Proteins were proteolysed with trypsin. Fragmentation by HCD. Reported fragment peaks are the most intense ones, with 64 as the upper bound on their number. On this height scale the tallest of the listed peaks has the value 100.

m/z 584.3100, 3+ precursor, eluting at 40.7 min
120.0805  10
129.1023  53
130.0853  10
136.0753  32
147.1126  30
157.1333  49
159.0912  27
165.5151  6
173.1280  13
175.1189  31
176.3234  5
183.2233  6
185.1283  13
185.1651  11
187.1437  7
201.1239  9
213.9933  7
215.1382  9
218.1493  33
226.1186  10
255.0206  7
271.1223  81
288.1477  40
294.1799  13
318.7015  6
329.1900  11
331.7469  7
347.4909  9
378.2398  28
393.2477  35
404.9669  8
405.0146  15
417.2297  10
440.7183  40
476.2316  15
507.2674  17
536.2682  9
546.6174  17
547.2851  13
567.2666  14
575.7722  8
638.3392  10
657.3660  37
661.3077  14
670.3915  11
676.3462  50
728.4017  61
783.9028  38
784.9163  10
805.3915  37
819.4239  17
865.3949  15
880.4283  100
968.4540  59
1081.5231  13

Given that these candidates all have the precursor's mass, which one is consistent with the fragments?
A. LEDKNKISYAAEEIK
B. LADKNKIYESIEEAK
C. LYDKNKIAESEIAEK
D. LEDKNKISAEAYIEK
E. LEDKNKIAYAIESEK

B, i.e. LADKNKIYESIEEAK. Count of matched b and y ions: 3 for A, 12 for B, 4 for C, 3 for D and 4 for E.

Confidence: high, 99%
Peaks accounted for:
y1-H2O 129.1023
y1-NH3 130.0853
imm Y 136.0753
y1 147.1126
a2 157.1333
b2 185.1283
y2-NH3 201.1239
y2 218.1493
y4 476.2316
y14^3 546.6174
b11^2 638.3392
b6 670.3915
y6 676.3462
y13^2 783.9028
y7 805.3915
y14^2 819.4239
y8 968.4540
y9 1081.5231